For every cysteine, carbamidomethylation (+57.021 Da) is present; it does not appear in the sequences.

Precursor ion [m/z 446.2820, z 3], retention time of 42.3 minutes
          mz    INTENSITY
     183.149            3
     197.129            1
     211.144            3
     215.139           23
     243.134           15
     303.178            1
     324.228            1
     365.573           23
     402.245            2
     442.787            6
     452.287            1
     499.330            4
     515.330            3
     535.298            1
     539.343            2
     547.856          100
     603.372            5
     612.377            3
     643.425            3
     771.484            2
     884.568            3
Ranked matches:
1) LEPLLQKLVQR | 99%
Formula: C61H109N17O16 | Monoisotopic mass: 1335.8238 Da | Mass error: +0.3 ppm | Backbone bonds with an ion: 9 of 10 | Observed mass: 1335.824 Da
Annotated peaks:
* 303.178 = y2
* 402.245 = y3
* 515.330 = y4
* 643.425 = y5
* 771.484 = y6
* 884.568 = y7
* 442.787 = y7^2
* 499.330 = y8^2
* 547.856 = y9^2
* 365.573 = y9^3
* 612.377 = y10^2
* 243.134 = b2
* 539.343 = y9-NH3^2
* 603.372 = y10-H2O^2
* 215.139 = a2
* 183.149 = internal PL-CO
* 211.144 = internal PL
* 324.228 = internal PLL
* 452.287 = internal PLLQ

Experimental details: Experimental condition: run type: standard. Peptides were fragmented with HCD. Material: synthetic peptides.